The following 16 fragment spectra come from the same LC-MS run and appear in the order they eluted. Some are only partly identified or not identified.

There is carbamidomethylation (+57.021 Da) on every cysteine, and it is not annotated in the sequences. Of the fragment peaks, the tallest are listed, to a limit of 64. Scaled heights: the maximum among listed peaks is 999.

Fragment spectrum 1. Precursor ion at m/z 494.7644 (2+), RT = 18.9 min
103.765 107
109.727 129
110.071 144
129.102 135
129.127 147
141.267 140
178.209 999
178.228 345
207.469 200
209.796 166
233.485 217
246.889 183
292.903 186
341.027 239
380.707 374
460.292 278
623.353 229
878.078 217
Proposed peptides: {"LDHYK[GG]AK": "more likely than not", "LDHYKAK[GG]": "less likely"}
Same sequence; the site is what is uncertain.
Source protein: Serine/threonine-protein phosphatase PGAM5, mitochondrial (PGAM5, Q96HS1) | Taxon: Homo sapiens
Annotated peaks for the first candidate: 460.292 y3, 623.353 y4, 380.707 y5++, 129.102 y1-H2O, 110.071 immonium H

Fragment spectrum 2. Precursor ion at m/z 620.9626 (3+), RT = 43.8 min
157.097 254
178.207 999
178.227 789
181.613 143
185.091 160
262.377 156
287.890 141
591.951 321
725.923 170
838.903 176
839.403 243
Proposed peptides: {"SPSDEYK[GG]DNLHQVSK": "about even", "SPSDEYKDNLHQVSK[GG]": "less likely"}
Same sequence; the site is what is uncertain.
Annotated peaks for the first candidate: 838.903 y13++, 591.951 y14+++, 185.091 b2, 157.097 a2, 839.403 y13++ M+1

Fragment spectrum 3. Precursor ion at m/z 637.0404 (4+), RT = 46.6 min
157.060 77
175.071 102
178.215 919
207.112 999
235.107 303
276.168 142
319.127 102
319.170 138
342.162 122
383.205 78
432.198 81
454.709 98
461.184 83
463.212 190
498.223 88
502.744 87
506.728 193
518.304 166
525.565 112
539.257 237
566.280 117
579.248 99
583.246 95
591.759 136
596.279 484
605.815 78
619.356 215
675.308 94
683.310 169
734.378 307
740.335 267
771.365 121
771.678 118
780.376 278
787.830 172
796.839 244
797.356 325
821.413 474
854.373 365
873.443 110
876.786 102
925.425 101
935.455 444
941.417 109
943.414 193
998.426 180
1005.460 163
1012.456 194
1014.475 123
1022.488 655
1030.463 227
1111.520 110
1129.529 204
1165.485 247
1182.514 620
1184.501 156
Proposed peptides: {"AYSPLHGGSGSYSVCSNSDTK[GG]TR": "highly likely"}
Error: +1.0 ppm | Source protein: Store-operated calcium entry-associated regulatory factor (SARAF, Q96BY9) | Taxon: Homo sapiens | Order taken from the database: A1-Y2, S3-S11, Y12-V14, T22-R23
Annotated peaks: 276.168 y2, 518.304 y3, 619.356 y4, 734.378 y5, 821.413 y6, 935.455 y7, 1022.488 y8, 1182.514 y9, 591.759 y9++, 235.107 b2, 1014.475 b11, 1005.460 y8-NH3, 502.744 y8-H2O++, 1165.485 y9-NH3, 583.246 y9-NH3++, 998.426 y18-H2O++, 796.839 b16-H2O++, 854.373 b17-NH3++, 207.112 a2, 461.184 internal VCSN

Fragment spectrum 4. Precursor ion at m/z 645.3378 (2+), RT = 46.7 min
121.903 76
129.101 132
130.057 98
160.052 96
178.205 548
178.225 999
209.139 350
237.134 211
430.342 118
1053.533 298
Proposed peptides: {"HVSDLK[GG]FAMK": "about even"}
Annotated peaks: 1053.533 y8, 237.134 b2, 129.101 y1-H2O, 209.139 a2

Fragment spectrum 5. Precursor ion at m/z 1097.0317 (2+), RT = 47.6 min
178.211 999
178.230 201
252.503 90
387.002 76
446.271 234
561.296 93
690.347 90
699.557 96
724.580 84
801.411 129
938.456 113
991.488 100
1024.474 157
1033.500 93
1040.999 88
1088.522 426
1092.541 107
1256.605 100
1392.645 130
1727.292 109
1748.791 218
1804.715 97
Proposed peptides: {"RGQTCVVHYTGMLEDGK[GG]K": "highly likely"}
Error: +1.0 ppm | Source protein: Peptidyl-prolyl cis-trans isomerase FKBP1A (FKBP1A, P62942) | Taxon: Homo sapiens | Order taken from the database: R1-V7, G11-L13, G16-K18
Annotated peaks: 446.271 y3, 561.296 y4, 690.347 y5, 991.488 y8, 1092.541 y9, 1392.645 y11, 801.411 b7, 938.456 b8, 1088.522 precursor-NH3++

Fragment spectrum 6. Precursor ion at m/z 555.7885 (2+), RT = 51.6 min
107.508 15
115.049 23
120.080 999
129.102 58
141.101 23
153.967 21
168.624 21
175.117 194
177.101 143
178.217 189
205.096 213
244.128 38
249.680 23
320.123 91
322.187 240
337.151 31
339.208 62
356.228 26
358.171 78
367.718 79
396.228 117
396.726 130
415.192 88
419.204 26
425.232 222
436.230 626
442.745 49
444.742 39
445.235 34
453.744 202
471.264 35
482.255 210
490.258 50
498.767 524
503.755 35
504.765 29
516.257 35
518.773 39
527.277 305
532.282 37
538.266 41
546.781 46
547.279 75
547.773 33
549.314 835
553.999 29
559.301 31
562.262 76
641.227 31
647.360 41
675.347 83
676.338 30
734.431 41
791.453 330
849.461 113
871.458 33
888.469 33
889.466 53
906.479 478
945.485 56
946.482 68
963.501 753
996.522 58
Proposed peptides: {"FGDK[GG]LNFR": "almost certain"}
Error: +0.6 ppm | Source protein: Phorbol-12-myristate-13-acetate-induced protein 1 (PMAIP1, Q13794) | Taxon: Homo sapiens | Order taken from the database: none
Annotated peaks: 175.117 y1, 322.187 y2, 436.230 y3, 549.314 y4, 791.453 y5, 396.228 y5++, 906.479 y6, 453.744 y6++, 963.501 y7, 482.255 y7++, 205.096 b2, 320.123 b3, 562.262 b4, 675.347 b5, 419.204 y3-NH3, 532.282 y4-NH3, 888.469 y6-H2O, 444.742 y6-H2O++, 445.235 y6-NH3++, 945.485 y7-H2O, 946.482 y7-NH3, 177.101 a2, 546.781 precursor-H2O++, 547.279 precursor-NH3++, 356.228 internal K[GG]L, 358.171 internal DK[GG], 415.192 internal GDK[GG], 120.080 immonium F

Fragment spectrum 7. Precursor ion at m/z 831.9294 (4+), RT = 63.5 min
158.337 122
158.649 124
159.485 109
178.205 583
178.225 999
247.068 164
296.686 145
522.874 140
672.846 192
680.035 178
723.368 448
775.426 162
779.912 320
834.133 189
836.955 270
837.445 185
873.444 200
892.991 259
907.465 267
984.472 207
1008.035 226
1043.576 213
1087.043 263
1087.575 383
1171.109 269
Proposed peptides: {"ADK[GG]ASASAPAPASATEILLTPAREEQPPQHR": "about even"}
Annotated peaks: 672.846 y11++, 723.368 y12++, 779.912 y13++, 892.991 y15++, 1008.035 y17++, 1043.576 y18++, 1171.109 y21++, 984.472 b10, 873.444 y7-H2O

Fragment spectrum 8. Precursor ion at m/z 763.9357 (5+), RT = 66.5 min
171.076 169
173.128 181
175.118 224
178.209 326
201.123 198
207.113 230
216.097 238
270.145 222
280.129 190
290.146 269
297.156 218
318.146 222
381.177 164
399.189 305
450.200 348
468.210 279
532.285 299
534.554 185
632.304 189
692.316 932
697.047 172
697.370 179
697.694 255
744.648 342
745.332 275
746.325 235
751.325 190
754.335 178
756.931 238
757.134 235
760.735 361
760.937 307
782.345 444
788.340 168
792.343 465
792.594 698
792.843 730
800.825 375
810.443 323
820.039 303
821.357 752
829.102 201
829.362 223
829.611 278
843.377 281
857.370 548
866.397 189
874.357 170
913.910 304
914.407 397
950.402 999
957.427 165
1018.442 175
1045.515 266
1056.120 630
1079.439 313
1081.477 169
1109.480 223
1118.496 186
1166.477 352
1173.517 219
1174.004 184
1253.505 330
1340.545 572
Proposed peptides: {"QSVTSFPDADAFHHQVHDDDLLSSSEEECK[GG]DR": "highly likely"}
Error: +0.5 ppm | Source protein: Emerin (EMD, P50402) | Taxon: Homo sapiens | Order taken from the database: Q1-S2, V3-F6, P7-L21
Annotated peaks: 175.118 y1, 290.146 y2, 532.285 y3, 692.316 y4, 821.357 y5, 950.402 y6, 1079.439 y7, 1166.477 y8, 1253.505 y9, 1340.545 y10, 1056.120 y26+++, 216.097 b2, 788.340 b21+++, 297.156 b3-H2O, 399.189 b4-NH3, 632.304 b6-H2O, 1173.517 b21-NH3++

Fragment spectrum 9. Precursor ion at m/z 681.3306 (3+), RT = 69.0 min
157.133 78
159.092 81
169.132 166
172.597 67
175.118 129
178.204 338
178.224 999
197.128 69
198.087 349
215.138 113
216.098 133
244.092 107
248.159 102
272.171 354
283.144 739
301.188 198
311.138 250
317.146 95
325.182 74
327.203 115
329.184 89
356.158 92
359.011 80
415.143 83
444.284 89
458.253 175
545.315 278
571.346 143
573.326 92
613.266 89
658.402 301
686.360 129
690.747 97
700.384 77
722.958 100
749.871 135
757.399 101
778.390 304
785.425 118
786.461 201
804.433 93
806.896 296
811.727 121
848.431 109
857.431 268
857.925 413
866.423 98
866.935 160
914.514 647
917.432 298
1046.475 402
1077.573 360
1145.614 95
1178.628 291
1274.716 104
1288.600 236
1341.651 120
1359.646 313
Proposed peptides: {"YFFGEGYTYGAQLQK[GG]R": "almost certain"}
Error: +0.3 ppm | Source protein: RNA demethylase ALKBH5 (ALKBH5, Q6P6C2) | Taxon: Homo sapiens | Order taken from the database: Y1-F2, F3-Y7, G10-A11, Q14-K15
Annotated peaks: 175.118 y1, 545.315 y3, 658.402 y4, 786.461 y5, 914.514 y7, 1077.573 y8, 1178.628 y9, 866.423 y14++, 311.138 b2, 283.144 a2, 244.092 internal GEG

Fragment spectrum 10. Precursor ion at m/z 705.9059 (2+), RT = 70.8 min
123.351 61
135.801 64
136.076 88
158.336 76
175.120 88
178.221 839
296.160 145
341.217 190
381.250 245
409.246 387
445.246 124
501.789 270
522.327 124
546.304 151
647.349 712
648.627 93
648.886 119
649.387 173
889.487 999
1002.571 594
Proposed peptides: {"[Gln->pyro-Glu]-QLALLK[GG]TNSAVR": "almost certain"}
Error: -1.3 ppm | Source protein: Eukaryotic translation initiation factor 3 subunit I (EIF3I, Q13347) | Taxon: Homo sapiens | Order taken from the database: Q1-A3, N8-V11
Annotated peaks: 175.120 y1, 546.304 y5, 647.349 y6, 889.487 y7, 445.246 y7++, 1002.571 y8, 501.789 y8++, 296.160 b3, 409.246 b4, 522.327 b5, 381.250 a4

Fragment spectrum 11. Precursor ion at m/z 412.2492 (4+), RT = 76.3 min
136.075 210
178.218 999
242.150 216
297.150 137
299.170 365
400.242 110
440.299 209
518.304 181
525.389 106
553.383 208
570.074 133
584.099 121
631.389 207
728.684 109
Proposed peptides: {"RILGLLDAYLK[GG]TR": "highly likely"}
Error: +0.1 ppm | Source protein: Elongation factor 1-gamma (EEF1G, P26641) | Taxon: Homo sapiens | Order taken from the database: R1-G4, L6-Y9, K11-R13
Annotated peaks: 518.304 y3, 631.389 y4, 440.299 b4, 553.383 b5, 525.389 a5, 136.075 immonium Y

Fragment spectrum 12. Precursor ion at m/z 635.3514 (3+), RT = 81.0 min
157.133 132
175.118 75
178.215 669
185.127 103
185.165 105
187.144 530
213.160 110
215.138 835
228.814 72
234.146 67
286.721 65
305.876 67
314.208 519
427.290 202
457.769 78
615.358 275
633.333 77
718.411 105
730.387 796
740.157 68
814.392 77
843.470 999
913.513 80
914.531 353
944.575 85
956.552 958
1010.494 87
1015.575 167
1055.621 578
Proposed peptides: {"ALEVAEYLTPVLK[GG]ESK": "more likely than not", "ALEVAEYLTPVLKESK[GG]": "less likely"}
Same sequence; the site is what is uncertain.
Source protein: Ubiquitin-like-conjugating enzyme ATG3 (ATG3, Q9NT62) | Taxon: Homo sapiens
Annotated peaks for the first candidate: 234.146 y2, 718.411 y5, 914.531 y7, 457.769 y7++, 1015.575 y8, 185.127 b2, 157.133 a2

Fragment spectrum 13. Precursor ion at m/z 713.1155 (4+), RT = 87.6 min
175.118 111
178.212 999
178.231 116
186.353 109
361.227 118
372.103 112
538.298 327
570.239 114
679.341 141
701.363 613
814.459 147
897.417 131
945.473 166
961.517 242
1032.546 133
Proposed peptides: {"ELHNQLFEHQK[GG]EGIAFLYSLYR": "highly likely"}
Error: +1.1 ppm | Source protein: DNA excision repair protein ERCC-6-like (ERCC6L, Q2NKX8) | Taxon: Homo sapiens | Order taken from the database: E1-I14, S19-Y21
Annotated peaks: 175.118 y1, 538.298 y4, 701.363 y5, 814.459 y6, 961.517 y7, 1032.546 y8, 679.341 b16+++

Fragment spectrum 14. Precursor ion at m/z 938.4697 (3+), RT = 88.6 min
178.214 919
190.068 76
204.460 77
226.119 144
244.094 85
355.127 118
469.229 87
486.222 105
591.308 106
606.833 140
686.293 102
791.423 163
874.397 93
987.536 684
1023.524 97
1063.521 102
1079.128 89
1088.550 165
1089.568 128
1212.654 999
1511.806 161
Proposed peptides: {"EGDALELTCEAIGK[GG]PQPVMVTWVR": "about even"}
Annotated peaks: 791.423 y6, 987.536 y8, 1212.654 y10, 606.833 y10++, 1511.806 y12, 486.222 b5, 355.127 b4-H2O, 226.119 internal PQ, 244.094 internal GDA

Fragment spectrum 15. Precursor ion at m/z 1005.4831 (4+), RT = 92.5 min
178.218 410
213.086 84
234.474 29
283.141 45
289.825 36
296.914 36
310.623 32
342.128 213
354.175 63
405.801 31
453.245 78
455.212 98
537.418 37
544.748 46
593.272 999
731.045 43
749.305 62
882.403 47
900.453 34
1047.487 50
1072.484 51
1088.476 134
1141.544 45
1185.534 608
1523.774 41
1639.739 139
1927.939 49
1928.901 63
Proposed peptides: {"MIK[GG]LGLGIDEDEVAAEEPNAAVPDEIPPLEGDEDASR": "about even"}
Annotated peaks: 749.305 y7, 1088.476 y10, 544.748 y10++, 1185.534 y11, 593.272 y11++, 1639.739 y15, 1927.939 b17, 213.086 internal PD, 283.141 internal PNA, 342.128 internal PDE, 354.175 internal PNAA, 453.245 internal PNAAV, 455.212 internal PDEI

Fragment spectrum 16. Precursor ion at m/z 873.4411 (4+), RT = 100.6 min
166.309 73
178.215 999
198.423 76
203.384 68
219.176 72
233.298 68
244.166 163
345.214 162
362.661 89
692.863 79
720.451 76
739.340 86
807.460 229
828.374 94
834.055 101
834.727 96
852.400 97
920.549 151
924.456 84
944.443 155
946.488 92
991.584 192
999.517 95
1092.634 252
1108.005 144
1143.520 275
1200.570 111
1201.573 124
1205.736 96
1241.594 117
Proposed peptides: {"MK[GG]DNDLLVTELYHDPSNDAITALSVYLTPK": "highly likely"}
Error: +0.4 ppm | Source protein: BTB/POZ domain-containing protein KCTD3 (KCTD3, Q9Y597) | Taxon: Homo sapiens | Order taken from the database: M1-L7, V8-D18, V25-L27, P29-K30
Annotated peaks: 244.166 y2, 345.214 y3, 807.460 y7, 920.549 y8, 991.584 y9, 1092.634 y10, 944.443 b7, 1108.005 b18++, 1143.520 b19++, 834.055 b21+++, 924.456 b24+++, 1241.594 b21-H2O++

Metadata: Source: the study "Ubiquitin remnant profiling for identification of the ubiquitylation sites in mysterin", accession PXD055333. Source organism: Homo sapiens. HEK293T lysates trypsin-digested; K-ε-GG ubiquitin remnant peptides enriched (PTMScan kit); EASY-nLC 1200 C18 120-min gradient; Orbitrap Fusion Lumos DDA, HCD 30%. The sample: strain: HEK293T; material: cells; genotype: mysterin RZ finger mutant (H4509A) overexpression; extract: K-ε-GG ubiquitin remnant peptide enrichment. Protease used: trypsin. Mass spectrometer Orbitrap Fusion Lumos, fragmentation HCD.